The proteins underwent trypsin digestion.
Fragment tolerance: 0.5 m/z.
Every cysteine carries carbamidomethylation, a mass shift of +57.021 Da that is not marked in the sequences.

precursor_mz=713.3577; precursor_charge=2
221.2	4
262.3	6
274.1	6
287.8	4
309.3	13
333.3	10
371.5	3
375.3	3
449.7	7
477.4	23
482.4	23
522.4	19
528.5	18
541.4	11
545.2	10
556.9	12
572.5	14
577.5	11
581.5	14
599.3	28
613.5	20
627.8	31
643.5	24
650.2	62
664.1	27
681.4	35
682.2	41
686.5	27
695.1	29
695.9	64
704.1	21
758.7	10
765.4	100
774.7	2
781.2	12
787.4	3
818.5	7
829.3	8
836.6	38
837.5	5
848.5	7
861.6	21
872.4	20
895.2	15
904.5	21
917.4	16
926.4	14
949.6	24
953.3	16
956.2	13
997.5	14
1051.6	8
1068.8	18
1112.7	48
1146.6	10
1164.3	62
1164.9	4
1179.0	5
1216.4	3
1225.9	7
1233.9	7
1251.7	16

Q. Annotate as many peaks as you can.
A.
- 262.3: y2
- 375.3: y3
- 477.4: b4
- 522.4: y4
- 556.9: y9++
- 572.5: b5-H2O
- 613.5: y10++
- 643.5: b6-H2O
- 650.2: y5
- 765.4: y6
- 818.5: y7-H2O
- 836.6: y7
- 837.5: y7 iso1
- 904.5: b8
- 949.6: y8
- 1051.6: b9
- 1112.7: y9
- 1146.6: b10-H2O
- 1251.7: b11

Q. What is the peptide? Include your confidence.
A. TVLM(diox)LADQM(ox)ISR
Confidence in the match: 90%

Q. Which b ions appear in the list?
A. b4, b8, b9 and b11.

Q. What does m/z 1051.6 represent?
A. The m/z 1051.6 peak is b9, meaning the first 9 residues (TVLMLADQM), charge 1+.